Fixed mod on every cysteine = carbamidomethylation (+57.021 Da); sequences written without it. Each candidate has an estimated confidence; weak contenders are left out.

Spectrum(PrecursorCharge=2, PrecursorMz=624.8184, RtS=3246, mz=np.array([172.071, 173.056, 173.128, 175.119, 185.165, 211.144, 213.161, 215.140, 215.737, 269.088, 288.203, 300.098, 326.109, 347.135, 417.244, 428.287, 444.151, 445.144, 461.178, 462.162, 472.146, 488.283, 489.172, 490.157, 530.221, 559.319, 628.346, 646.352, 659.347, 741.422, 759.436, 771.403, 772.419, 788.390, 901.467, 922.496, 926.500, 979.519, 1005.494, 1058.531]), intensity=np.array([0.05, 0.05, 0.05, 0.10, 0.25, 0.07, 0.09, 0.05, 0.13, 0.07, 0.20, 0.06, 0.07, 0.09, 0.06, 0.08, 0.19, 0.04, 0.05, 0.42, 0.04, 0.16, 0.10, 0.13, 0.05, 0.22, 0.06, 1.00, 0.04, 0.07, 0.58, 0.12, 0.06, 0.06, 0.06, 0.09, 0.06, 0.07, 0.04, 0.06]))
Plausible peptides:
1) SIM(+15.99)LEQDIAGR | fairly confident, 90%
Formula: C51H89N15O19S; Bonds covered: 4 of 10; From protein: Dystonin (DST, A0AAA9SCC2); Protein's organism: Bos taurus; Precursor neutral mass: 1247.622 Da; Residues whose order the peaks leave open: S1-M3, Q6-G10
Peak assignments: 175.119 [y1], 659.347 [y6], 788.390 [y7], 901.467 [y8], 173.128 [a2]

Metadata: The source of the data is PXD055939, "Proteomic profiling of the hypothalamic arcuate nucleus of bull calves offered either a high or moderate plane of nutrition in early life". The sample analysed here came from Bos taurus. Sample details: material: hypothalamic arcuate nucleus. The enzyme used for digestion was trypsin. Acquisition details: instrument Q Exactive HF, fragmentation HCD.